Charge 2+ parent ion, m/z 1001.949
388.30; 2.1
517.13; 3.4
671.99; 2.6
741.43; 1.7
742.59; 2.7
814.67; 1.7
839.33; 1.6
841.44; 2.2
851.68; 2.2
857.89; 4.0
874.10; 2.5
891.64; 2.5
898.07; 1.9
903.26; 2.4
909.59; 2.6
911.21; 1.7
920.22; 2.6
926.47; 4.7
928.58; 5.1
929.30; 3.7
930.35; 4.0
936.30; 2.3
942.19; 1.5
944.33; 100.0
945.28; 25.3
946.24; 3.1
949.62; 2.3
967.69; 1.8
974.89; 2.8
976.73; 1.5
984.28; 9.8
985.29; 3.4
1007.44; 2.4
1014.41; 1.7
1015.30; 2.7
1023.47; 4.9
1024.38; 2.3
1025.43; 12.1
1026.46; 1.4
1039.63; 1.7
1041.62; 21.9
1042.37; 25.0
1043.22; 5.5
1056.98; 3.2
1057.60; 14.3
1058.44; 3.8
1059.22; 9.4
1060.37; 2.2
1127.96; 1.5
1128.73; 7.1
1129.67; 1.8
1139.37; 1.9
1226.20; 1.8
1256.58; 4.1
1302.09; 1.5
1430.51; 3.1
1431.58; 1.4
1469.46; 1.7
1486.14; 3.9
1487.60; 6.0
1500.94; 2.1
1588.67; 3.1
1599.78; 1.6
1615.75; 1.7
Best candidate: WNNTGC[+71.0371]QALPSQDEGPSK
Chance of being right: 0.90
PTMs: propionamide on C6
Formula: C83H127N25O31S
Calculated mass: 2001.8851 Da
Intensity explained: 65%
Backbone bonds with an ion: 8 of 17
Source protein: Polymeric immunoglobulin receptor (PIGR, P01833)
Residues: 498-515
Order taken from the database: W1-N3, Q7-A8, P10-D13, G15-K18
Peaks accounted for: y4 388.30, y5 517.13, y9 944.33, y10 1057.60, y12 1256.58, y13 1430.51, y14 1487.60, y15 1588.67, b9 1059.22, y9-H2O 926.47, b8-NH3 929.30, b9-H2O 1041.62, b9-NH3 1042.37, y9 isotope 945.28, b9-NH3 isotope 1043.22, y10 isotope 1058.44, b9 isotope 1060.37, y13 isotope 1431.58

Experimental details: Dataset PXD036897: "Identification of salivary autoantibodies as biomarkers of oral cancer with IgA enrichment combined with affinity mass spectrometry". Sample origin: Homo sapiens. Sample details: run type: fraction series; strain: OECM-1 and SCC4 cell lysate (mixed); material: antigens immunoprecipitated with salivary IgA; treatment: pull-down with pooled salivary IgA (peptide M beads); extract: SDS-PAGE in-gel tryptic digest; fraction: gel slice 05. Cleaved with trypsin. Tandem mass spectra were obtained on LTQ Orbitrap XL by means of CID fragmentation. Fragment m/z values are accurate only to about 0.5.